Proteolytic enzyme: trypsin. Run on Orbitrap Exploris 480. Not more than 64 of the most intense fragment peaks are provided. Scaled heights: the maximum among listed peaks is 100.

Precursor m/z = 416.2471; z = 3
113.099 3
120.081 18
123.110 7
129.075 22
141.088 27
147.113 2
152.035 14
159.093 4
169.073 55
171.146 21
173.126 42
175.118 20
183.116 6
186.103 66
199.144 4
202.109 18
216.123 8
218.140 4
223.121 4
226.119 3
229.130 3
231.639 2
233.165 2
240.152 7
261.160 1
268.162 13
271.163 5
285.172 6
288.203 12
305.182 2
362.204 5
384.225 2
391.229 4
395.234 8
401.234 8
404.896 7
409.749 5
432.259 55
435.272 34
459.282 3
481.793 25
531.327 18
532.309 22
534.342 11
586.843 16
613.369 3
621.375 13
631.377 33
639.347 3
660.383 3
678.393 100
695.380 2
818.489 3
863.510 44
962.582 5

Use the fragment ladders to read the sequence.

The neutral mass calculated from the precursor m/z 416.2471 and charge 3+ is 1245.719 Da.

y fragments, read from the C-terminus, starting with one water and one proton (19.018):
y1 175.118: +156.100 = R
y2 288.203: +113.085 = L/I
y3 435.272: +147.069 = F
y4 534.342: +99.070 = V
y5 621.375: +87.033 = S
y6 678.393: +57.018 = G
y7 863.510: +185.117 = K(+57.02)
y8 962.582: +99.072 = V
The whole peptide (MH+) lies 284.14 above the last y ion, matching a gap (could be F + H, or Q + R, in either order)

Partial sequence: <gap 284.14>VK(+57.02)GSVFLR. Any L could be I.

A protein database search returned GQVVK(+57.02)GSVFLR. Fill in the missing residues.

Gap 284.14 -> GQV (284.148)
The whole peptide comes to 1245.719 Da, against 1245.719 measured.

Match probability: 90%
Fragment ions: y(1) = 175.118, y(2) = 288.203, y(3) = 435.272, y(3) 2+ = 218.140, y(4) = 534.342, y(5) = 621.375, y(6) = 678.393, y(7) = 863.510, y(7) 2+ = 432.259, y(8) = 962.582, y(8) 2+ = 481.793, y(9) 2+ = 531.327, b(4) = 384.225, b(5) 2+ = 285.172, y(6)-H2O = 660.383, y(10)-NH3 2+ = 586.843, b(7)-H2O = 695.380, int. VV = 199.144, int. FL-CO = 233.165, int. FL = 261.160, Imm-F = 120.081